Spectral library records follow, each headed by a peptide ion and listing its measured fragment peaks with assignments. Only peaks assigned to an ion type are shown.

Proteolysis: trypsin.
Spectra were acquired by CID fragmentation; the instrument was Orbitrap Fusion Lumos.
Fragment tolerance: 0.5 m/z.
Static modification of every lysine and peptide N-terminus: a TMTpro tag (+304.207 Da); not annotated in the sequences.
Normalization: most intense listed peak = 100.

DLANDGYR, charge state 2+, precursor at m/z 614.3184
321.2=4 = y2-NH3
378.2=4 = y3-NH3
395.3=88 = y3
396.2=6 = y3 13C
420.2=29 = b1
421.1=3 = b1 13C
493.2=2 = y4-NH3
510.3=2 = y4
533.5=6 = b2
586.4=3 = b3-H2O
604.4=8 = b3
605.5=50 = precursor-H2O^2
695.3=3 = y6
718.5=4 = b4
808.4=31 = y7
809.4=6 = y7 13C
816.4=2 = b5-NH3
833.5=100 = b5
834.4=10 = b5 13C
890.4=6 = b6
1053.5=9 = b7
Certainty: 0.99